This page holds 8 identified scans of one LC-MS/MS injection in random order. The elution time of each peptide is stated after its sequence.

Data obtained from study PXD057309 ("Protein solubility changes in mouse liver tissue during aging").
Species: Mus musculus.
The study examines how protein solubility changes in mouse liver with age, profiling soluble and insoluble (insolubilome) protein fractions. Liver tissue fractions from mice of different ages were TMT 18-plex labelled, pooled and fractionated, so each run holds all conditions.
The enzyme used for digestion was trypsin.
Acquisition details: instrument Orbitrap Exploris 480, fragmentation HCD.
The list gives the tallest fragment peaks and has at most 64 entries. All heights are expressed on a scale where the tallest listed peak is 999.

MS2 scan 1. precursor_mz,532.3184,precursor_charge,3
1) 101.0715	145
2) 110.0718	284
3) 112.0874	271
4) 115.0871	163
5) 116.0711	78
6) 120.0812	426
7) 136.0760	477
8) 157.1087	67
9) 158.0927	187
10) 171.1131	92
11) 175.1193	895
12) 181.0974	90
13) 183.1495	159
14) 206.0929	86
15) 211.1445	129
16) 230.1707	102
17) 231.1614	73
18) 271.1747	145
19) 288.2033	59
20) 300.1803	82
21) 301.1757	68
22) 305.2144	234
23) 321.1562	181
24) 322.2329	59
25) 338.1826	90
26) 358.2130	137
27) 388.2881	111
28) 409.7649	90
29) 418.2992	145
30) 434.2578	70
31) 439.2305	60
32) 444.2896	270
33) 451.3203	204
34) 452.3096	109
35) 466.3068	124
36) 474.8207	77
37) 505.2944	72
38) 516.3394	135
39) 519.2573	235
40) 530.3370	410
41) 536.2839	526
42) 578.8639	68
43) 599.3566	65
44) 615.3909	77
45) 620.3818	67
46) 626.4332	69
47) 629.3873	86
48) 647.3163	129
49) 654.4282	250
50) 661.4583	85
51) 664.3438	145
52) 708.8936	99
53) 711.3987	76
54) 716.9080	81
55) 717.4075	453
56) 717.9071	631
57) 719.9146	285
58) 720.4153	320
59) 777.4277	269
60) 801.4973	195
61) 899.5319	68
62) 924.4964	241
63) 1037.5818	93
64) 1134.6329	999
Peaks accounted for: y1+ +R 175.1193; y2+ +Y 338.1826; y3+ +T 439.2305; y4+ +P 536.2839; y5+ +Q 664.3438; y6+ +L 777.4277; y7+ +F 924.4964; y8+ +L 1037.5818; y9+ +P 1134.6329; b1++ +[TMTpro]-R 231.1614; b4++ +PLF 409.7649; b5++ +L 466.3068; b6++ +Q 530.3370; b7++ +P 578.8639; b8++ +T 629.3873; y1-H2O+ 157.1087; y1-NH3+ 158.0927; y2-NH3+ 321.1562; y4-NH3+ 519.2573; y5-NH3+ 647.3163; b2-NH3++ 271.1747; b3-NH3+ 654.4282; b4-NH3+ 801.4973; b8-H2O++ 620.3818; internal PL-CO 183.1495; internal PL 211.1445; internal PLF 358.2130; internal PLFLQ 599.3566; imm Q 101.0715; imm R-NH3 112.0874; imm F 120.0812; imm Y 136.0760; tag ion 305.2144
Peptide: [TMTpro]-RPLFLQPTYR
Est. probability: 0.99
RT: 35.6 min

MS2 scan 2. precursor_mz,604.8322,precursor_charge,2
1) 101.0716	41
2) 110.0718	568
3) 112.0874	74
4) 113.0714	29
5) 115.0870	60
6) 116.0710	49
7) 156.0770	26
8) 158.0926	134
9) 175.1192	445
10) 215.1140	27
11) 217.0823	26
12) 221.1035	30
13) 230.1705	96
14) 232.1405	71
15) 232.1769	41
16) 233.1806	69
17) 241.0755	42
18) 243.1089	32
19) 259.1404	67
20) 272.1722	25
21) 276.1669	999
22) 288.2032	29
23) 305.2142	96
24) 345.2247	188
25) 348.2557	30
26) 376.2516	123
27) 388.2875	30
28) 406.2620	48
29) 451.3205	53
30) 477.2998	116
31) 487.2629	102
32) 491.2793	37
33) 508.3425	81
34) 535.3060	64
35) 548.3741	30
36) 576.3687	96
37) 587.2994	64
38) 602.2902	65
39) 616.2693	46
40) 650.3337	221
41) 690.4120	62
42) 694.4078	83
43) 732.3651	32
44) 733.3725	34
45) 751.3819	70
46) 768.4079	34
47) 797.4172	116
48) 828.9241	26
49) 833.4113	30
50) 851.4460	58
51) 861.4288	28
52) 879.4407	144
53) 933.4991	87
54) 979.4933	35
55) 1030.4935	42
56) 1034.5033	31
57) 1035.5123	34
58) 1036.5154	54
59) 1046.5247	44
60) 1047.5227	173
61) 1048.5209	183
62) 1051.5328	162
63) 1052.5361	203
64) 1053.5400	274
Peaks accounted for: y1+ +R 175.1192; y2+ +T 276.1669; y6+ 732.3651; y7+ +T 833.4113; b1+ +[TMTpro]-A 376.2516; b2+ +T 477.2998; b3+ +V 576.3687; b4+ +N 690.4120; b6+ +QD 933.4991; y1-NH3+ 158.0926; y2-NH3+ 259.1404; y5-NH3+ 616.2693; a1+ 348.2557; a3+ 548.3741; imm Q 101.0716; imm R-NH3 112.0874; tag ion 305.2142
Peptide: [TMTpro]-ATVNQDTR
Est. probability: 0.99
RT: 9.0 min

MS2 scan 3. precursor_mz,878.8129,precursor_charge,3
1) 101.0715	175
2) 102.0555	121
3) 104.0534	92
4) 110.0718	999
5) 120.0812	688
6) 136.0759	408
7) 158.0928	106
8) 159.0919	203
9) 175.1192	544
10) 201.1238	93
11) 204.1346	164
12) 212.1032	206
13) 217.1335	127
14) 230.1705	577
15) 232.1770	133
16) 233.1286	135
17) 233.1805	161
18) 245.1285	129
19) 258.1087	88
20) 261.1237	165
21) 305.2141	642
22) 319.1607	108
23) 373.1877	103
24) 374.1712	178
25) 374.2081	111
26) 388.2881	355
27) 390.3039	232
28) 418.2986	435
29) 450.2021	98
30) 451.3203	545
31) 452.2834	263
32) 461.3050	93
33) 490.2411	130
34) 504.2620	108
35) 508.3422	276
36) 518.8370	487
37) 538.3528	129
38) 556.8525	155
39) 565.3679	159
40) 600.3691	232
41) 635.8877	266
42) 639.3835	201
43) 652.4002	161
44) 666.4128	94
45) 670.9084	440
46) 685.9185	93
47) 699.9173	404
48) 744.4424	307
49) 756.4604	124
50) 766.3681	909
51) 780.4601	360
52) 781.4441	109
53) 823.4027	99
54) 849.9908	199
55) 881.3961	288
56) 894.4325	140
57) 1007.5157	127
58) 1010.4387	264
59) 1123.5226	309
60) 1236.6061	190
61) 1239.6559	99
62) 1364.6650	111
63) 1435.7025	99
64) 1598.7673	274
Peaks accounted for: y1+ +R 175.1192; y6+ 766.3681; y7+ +D 881.3961; y8+ +E 1010.4387; y9+ +L 1123.5226; y10+ +L 1236.6061; y11+ +Q 1364.6650; y12+ +A 1435.7025; y13+ +Y 1598.7673; b1+ +[TMTpro]-I 418.2986; b4++ +K[TMTpro]AD 518.8370; b5++ +Y 600.3691; b6++ +A 635.8877; b7++ +Q 699.9173; b8++ +L 756.4604; y1-NH3+ 158.0928; y4-NH3+ 490.2411; a1+ 390.3039; imm Q 101.0715; imm E 102.0555; imm M 104.0534; imm F 120.0812; imm Y 136.0759; tag ion 305.2141
Peptide: [TMTpro]-IK[TMTpro]ADYAQLLEDMQNAFR
Est. probability: 0.99
RT: 93.3 min

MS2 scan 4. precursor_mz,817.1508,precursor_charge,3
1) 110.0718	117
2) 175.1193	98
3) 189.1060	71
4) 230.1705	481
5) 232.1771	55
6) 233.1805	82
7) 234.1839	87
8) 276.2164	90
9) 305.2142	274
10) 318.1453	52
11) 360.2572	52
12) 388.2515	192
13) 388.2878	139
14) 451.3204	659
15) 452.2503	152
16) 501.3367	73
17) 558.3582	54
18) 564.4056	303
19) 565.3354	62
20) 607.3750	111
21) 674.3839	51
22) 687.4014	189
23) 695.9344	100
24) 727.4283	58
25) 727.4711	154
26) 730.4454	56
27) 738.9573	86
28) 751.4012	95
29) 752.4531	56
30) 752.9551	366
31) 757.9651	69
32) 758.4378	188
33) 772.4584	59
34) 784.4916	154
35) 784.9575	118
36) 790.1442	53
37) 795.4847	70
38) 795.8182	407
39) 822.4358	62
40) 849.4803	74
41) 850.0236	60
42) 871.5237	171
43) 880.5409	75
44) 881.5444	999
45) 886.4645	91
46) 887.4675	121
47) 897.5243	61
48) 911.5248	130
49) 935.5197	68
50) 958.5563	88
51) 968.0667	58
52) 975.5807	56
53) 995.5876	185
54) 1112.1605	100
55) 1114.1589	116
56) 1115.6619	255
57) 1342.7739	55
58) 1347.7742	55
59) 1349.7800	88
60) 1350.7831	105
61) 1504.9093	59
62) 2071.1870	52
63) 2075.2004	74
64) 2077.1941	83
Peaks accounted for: y1+ +K[TMTpro] 451.3204; y2+ +I 564.4056; y3+ +Y 727.4711; y4+ +G 784.4916; y5+ +P 881.5444; y6+ +N 995.5876; y8++ +SK[TMTpro] 757.9651; y10++ +AL 850.0236; b1+ +[TMTpro]-M[Oxidation] 452.2503; b2+ +L 565.3354; b4+ +GE 751.4012; b5+ +A 822.4358; b6+ +L 935.5197; b9++ +SK[TMTpro]N 784.9575; b2-CH4SO+ 501.3367; b3-CH4SO+ 558.3582; b4-CH4SO+ 687.4014; b5-CH4SO+ 758.4378; b6-CH4SO+ 871.5237; b7-CH4SO+ 958.5563; b9-CH4SO+ 1504.9093; p-CH4SO+++ 795.8182; internal PGY 318.1453; tag ion 305.2142
Peptide: [TMTpro]-M[Oxidation]LGEALSK[TMTpro]NPGYIK[TMTpro]
Est. probability: 0.99
RT: 47.6 min

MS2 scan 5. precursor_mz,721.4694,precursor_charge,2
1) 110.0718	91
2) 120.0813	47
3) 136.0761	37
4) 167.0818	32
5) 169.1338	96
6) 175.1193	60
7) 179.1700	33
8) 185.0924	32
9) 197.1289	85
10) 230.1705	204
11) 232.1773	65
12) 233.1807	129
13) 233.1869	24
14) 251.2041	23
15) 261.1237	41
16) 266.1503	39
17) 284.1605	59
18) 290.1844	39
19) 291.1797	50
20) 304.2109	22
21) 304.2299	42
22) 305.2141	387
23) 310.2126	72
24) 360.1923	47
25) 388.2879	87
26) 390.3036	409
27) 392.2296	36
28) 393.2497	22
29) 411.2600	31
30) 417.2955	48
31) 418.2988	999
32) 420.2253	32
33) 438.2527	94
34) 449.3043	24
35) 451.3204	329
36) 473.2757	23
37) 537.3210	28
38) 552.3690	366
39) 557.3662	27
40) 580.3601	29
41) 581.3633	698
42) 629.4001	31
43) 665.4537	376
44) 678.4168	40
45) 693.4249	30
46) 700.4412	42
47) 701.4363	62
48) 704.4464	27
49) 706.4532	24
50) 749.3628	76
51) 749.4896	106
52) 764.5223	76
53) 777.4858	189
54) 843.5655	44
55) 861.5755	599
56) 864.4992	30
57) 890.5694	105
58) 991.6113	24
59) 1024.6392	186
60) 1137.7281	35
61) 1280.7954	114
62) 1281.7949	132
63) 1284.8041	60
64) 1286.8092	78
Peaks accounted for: y1+ +K[TMTpro] 451.3204; y2+ +T 552.3690; y3+ +L 665.4537; y4+ +V 764.5223; y5+ +P 861.5755; y6+ +Y 1024.6392; b1+ +[TMTpro]-L 418.2988; b2+ +Y 581.3633; b3+ +P 678.4168; b4+ +V 777.4858; b5+ +L 890.5694; b6+ +T 991.6113; y5-H2O+ 843.5655; a1+ 390.3036; a4+ 749.4896; internal PV-CO 169.1338; internal PV 197.1289; internal YP 261.1237; internal PVL 310.2126; internal YPV 360.1923; internal PVLT 411.2600; internal YPVL 473.2757; imm Y 136.0761; tag ion 305.2141
Peptide: [TMTpro]-LYPVLTK[TMTpro]
Est. probability: 0.99
RT: 53.2 min

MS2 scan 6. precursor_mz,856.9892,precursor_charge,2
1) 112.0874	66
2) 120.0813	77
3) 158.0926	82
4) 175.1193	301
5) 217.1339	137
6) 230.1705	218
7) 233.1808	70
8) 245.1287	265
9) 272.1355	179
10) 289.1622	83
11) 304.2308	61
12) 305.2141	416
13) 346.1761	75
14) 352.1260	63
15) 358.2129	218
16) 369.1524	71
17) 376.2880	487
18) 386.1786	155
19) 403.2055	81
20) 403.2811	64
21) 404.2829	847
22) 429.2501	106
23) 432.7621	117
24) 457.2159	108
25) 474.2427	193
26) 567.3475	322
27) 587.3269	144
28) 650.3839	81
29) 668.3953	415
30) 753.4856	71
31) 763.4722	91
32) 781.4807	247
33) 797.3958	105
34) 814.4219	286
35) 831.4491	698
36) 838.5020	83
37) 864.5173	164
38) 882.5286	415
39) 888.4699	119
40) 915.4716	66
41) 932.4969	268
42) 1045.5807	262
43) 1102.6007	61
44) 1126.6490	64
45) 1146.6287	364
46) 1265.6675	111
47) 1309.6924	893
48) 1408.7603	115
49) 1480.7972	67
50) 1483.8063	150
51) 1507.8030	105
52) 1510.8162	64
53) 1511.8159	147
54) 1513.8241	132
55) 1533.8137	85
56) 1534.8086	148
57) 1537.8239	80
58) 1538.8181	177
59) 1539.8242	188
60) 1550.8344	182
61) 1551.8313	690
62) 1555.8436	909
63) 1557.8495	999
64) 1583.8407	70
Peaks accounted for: y1+ +R 175.1193; y2+ +N 289.1622; y3+ +N 403.2055; y4+ +A 474.2427; y5+ +L 587.3269; y7+ +PF 831.4491; y8+ +T 932.4969; y9+ +L 1045.5807; y10+ +T 1146.6287; y11+ +Y 1309.6924; b1+ +[TMTpro]-V 404.2829; b2+ +Y 567.3475; b3+ +T 668.3953; b4+ +L 781.4807; b5+ +T 882.5286; b7+ +PF 1126.6490; y1-NH3+ 158.0926; y2-NH3+ 272.1355; y3-NH3+ 386.1786; y4-NH3+ 457.2159; y7-NH3+ 814.4219; y8-NH3+ 915.4716; b3-H2O+ 650.3839; b4-H2O+ 763.4722; b5-H2O+ 864.5173; a1+ 376.2880; a4+ 753.4856; internal PF-CO 217.1339; internal PF 245.1287; internal TPF 346.1761; internal PFL 358.2129; internal PFLA 429.2501; imm R-NH3 112.0874; imm F 120.0813; tag ion 305.2141
Peptide: [TMTpro]-VYTLTPFLANNR
Est. probability: 0.99
RT: 66.1 min

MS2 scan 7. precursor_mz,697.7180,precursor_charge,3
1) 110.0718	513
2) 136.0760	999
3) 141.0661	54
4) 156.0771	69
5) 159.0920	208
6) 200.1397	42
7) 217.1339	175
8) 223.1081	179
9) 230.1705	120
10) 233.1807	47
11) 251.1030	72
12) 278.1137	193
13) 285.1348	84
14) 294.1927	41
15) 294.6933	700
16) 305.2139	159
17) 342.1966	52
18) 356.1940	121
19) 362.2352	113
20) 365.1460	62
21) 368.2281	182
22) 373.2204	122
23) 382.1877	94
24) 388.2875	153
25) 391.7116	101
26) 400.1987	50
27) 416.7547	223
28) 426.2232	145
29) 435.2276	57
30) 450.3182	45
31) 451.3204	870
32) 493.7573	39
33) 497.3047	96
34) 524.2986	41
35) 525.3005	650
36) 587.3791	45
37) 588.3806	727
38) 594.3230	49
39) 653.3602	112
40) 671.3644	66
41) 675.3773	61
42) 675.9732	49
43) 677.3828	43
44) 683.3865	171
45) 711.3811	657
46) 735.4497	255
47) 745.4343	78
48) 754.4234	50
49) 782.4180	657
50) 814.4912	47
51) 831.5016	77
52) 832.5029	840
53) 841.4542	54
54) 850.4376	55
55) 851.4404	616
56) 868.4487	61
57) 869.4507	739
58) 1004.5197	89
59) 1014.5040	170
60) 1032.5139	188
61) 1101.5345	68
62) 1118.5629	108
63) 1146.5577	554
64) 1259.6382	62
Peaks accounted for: y1+ +K[TMTpro] 451.3204; y2+ +H 588.3806; y2++ 294.6933; y3+ +F 735.4497; y3++ 368.2281; y4+ +P 832.5029; y4++ 416.7547; b1+ +[TMTpro]-G 362.2352; b2+ +Y 525.3005; b3+ +W 711.3811; b4+ +A 782.4180; b5+ +S 869.4507; b6+ +Y 1032.5139; b7+ +N 1146.5577; b8+ +I 1259.6382; y4-H2O+ 814.4912; b5-H2O+ 851.4404; b6-H2O+ 1014.5040; a2+ 497.3047; a3+ 683.3865; a4+ 754.4234; a5+ 841.4542; a6+ 1004.5197; a7+ 1118.5629; internal SY-CO 223.1081; internal SY 251.1030; internal YN 278.1137; internal FH 285.1348; internal SYN 365.1460; internal PFH 382.1877; imm H 110.0718; imm Y 136.0760; imm W 159.0920; tag ion 305.2139
Peptide: [TMTpro]-GYWASYNIPFHK[TMTpro]
Est. probability: 0.99
RT: 57.9 min

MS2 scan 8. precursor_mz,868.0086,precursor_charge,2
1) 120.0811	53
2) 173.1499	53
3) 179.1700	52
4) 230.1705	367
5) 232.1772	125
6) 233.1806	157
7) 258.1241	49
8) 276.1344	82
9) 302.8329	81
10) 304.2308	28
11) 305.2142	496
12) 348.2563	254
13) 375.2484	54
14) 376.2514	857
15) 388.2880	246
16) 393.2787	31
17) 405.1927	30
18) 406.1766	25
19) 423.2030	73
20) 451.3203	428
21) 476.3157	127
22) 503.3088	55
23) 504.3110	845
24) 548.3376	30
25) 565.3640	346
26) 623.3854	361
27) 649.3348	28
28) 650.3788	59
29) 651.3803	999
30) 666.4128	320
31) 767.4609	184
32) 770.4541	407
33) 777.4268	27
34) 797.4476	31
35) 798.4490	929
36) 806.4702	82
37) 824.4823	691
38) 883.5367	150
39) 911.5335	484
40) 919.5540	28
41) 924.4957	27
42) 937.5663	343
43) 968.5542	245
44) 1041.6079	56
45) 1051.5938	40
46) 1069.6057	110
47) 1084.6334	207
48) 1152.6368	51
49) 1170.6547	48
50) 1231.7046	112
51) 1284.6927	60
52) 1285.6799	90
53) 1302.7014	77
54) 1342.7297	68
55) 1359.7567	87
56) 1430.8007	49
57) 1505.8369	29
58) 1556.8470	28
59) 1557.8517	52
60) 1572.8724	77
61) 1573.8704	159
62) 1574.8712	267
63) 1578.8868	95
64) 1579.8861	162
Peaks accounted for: y1+ +K[TMTpro] 451.3203; y2+ +N 565.3640; y3+ +T 666.4128; y4+ +T 767.4609; y5+ +G 824.4823; y6+ +L 937.5663; y7+ +F 1084.6334; y8+ +F 1231.7046; y9+ +Q 1359.7567; b1+ +[TMTpro]-A 376.2514; b2+ +Q 504.3110; b3+ +F 651.3803; b4+ +F 798.4490; b5+ +L 911.5335; b6+ +G 968.5542; b7+ +T 1069.6057; b8+ +T 1170.6547; b9+ +N 1284.6927; y2-NH3+ 548.3376; y5-H2O+ 806.4702; y6-H2O+ 919.5540; y9-NH3+ 1342.7297; b7-H2O+ 1051.5938; b8-H2O+ 1152.6368; a1+ 348.2563; a2+ 476.3157; a3+ 623.3854; a4+ 770.4541; a5+ 883.5367; a7+ 1041.6079; internal QF 276.1344; internal QFF 423.2030; imm F 120.0811; tag ion 305.2142
Peptide: [TMTpro]-AQFFLGTTNK[TMTpro]
Est. probability: 0.99
RT: 51.5 min